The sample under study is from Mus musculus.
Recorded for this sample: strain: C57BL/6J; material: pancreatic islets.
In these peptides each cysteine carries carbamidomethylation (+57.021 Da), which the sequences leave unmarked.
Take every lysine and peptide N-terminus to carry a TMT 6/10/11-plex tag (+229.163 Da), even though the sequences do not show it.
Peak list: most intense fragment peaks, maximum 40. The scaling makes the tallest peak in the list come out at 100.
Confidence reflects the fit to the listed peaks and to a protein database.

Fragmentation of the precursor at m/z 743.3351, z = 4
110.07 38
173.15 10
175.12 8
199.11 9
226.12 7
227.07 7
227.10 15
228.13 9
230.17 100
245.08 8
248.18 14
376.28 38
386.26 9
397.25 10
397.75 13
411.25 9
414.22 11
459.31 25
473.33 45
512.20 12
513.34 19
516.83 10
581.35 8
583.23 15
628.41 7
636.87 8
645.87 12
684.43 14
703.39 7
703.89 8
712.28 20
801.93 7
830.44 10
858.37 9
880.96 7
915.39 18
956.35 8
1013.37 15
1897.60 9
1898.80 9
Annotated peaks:
| m/z | ion |
|---|---|
| 227.07 | internal ED-H2O |
| 230.17 | intact tag |
| 245.08 | internal ED |
| 376.28 | y1 |
| 414.22 | b2-H3PO4 |
| 459.31 | y4^2+ |
| 473.33 | y2 |
| 512.20 | b2 |
| 516.83 | y5^2+ |
| 581.35 | y6^2+ |
| 583.23 | b3 |
| 636.87 | y7-H2O^2+ |
| 645.87 | y7^2+ |
| 703.39 | y8^2+ |
| 703.89 | y8^2+ isotope |
| 712.28 | b4 |
| 801.93 | y10-H3PO4^2+ |
| 830.44 | y11-H3PO4^2+ |
| 858.37 | b6-H3PO4 |
| 880.96 | y12-H3PO4^2+ |
| 915.39 | b7-H3PO4 |
| 956.35 | b6 |
| 1013.37 | b7 |
Leading candidate: S[+79.9663]DAEEDGVTGS[+79.9663]QDEEDSKPK
How sure: 95%
Lower-ranked matches: S[+79.9663]DAEEDGVT[+79.9663]GSQDEEDSKPK 5%
Same sequence; the site is what is uncertain.
Modifications: phosphorylation on S1 and phosphorylation on S11
Formula: C107[13C]12H193N26[15N]3O54P2
Precursor error: +2.6 ppm
Intensity explained: 66%
Cleavages seen: 12 of 19
Measured neutral mass: 2969.311 Da
Residues whose order the peaks leave open: S1-D2, E5-D6, V8-Q12, S17-K18